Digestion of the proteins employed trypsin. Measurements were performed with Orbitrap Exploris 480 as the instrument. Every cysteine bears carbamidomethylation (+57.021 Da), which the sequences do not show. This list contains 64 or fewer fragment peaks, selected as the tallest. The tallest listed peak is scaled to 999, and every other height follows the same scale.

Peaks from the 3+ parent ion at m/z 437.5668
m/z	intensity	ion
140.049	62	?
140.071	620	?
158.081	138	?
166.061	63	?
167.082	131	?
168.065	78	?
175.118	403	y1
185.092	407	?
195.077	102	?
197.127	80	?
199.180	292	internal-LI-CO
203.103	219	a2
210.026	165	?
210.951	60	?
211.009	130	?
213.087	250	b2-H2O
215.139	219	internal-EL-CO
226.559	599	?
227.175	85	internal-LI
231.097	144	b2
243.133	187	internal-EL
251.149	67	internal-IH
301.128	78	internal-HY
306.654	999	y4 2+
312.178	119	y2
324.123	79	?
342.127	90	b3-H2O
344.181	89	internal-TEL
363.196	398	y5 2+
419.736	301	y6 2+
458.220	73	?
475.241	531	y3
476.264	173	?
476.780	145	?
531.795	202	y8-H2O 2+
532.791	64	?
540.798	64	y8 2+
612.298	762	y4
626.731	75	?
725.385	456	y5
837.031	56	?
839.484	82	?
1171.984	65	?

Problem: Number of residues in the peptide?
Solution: Residues: 10.

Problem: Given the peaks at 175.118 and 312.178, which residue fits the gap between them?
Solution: The match is histidine (H): gap 137.060, residue mass 137.059.

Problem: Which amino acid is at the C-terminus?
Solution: It is arginine (R).

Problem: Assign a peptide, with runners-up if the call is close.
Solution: ETELIIHYHR
Conf.: secure, 99%

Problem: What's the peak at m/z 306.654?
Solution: For m/z 306.654, the assignment is y4 2+: the last 4 residues (HYHR), charge 2+.

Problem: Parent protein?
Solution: pullulanase (pulA, Q9XDB5, Fervidobacterium pennivorans), residues 29 to 38; number of other genes with the same peptide: 2.

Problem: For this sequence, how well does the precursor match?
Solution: Theoretical m/z = 437.5666, thus error = +0.5 ppm.